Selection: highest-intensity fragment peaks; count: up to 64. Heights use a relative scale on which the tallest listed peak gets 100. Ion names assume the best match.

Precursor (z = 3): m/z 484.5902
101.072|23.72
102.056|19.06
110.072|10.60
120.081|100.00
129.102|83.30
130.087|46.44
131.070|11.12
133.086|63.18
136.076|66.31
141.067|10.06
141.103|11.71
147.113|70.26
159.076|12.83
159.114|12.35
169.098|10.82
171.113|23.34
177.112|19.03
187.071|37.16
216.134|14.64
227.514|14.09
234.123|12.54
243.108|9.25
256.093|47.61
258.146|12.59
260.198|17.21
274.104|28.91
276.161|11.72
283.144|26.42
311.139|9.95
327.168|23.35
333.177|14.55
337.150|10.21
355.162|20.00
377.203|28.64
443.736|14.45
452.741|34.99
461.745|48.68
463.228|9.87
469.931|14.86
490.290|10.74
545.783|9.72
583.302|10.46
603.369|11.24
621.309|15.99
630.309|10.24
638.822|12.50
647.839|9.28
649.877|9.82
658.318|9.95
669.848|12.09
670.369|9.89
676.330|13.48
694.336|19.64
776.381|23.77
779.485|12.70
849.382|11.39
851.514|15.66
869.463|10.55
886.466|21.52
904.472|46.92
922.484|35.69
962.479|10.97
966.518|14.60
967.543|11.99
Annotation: 102.056 = imm(E); 129.102 = y1-H2O; 130.087 = y1-NH3; 147.113 = y1; 171.113 = b2; 258.146 = y2-H2O; 377.203 = y3; 490.290 = y4; 583.302 = b6; 603.369 = y5; 669.848 = y12++; 849.382 = b8; 869.463 = y7; 962.479 = b9; 966.518 = y8
Call: IGESVPLELITEK, carrying an aluminium ion in place of three protons (+23.958 Da) at an undetermined site
Match confidence: 90%
Next best: n/a
Taxon: Saccharomyces cerevisiae
Observed mass: 1450.749 Da

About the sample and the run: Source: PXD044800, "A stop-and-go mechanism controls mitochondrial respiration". Taxonomy: Saccharomyces cerevisiae. Digestion enzyme: trypsin. Spectrometer: Orbitrap Exploris 480.